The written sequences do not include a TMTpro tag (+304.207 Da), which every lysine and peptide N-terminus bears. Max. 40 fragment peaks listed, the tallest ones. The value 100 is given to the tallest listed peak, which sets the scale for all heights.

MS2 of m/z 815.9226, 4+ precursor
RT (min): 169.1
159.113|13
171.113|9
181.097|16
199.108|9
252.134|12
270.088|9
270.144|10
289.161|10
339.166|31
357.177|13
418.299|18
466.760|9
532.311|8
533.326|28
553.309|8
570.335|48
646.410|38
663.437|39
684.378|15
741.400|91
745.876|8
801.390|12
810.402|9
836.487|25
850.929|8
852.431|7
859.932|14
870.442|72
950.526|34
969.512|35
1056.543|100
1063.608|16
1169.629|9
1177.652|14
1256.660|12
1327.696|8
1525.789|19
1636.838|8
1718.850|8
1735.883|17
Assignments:
ion	m/z
internal PT-28	171.113
internal PT-18	181.097
internal PT	199.108
internal PTA-18	252.134
internal PTA	270.144
y(2)	289.161
internal PTAS	357.177
b(1)	418.299
b(2)	533.326
y(5)-17	553.309
y(5)	570.335
b(3)	646.410
y(6)	684.378
y(7)	741.400
b(4)	836.487
y(8)-18	852.431
y(8)	870.442
b(5)	950.526
y(9)	969.512
y(10)	1056.543
b(6)	1063.608
y(11)	1169.629
b(7)	1177.652
y(12)	1256.660
y(13)	1327.696
y(15)	1525.789
b(12)-17	1718.850
b(12)	1735.883
Matches:
1. LDLW[Trp->Kynurenin]NLNNDTEVPTASISVEGNPALNR [very likely]
Modified residues: oxidation to kynurenine on W4 | Chemical formula: C134[13C]7H227N37[15N]2O49 | Theoretical neutral mass: 3259.6645 Da | Mass error: -1.0 ppm | Intensity explained: 81% | Bonds covered: 18 of 26 | From protein: Cytoplasmic dynein 1 intermediate chain 2 (DYNC1I2, Q13409) | Position in protein: 549-575 | Organism: Homo sapiens | Precursor neutral mass: 3259.661 Da

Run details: Organism: Homo sapiens. Experimental condition: run type: fraction series; extract: Fe-NTA phosphopeptide enrichment; fraction: 1. Proteins were subjected to digestion with trypsin. The instrument was Orbitrap Ascend, and the fragmentation method was HCD.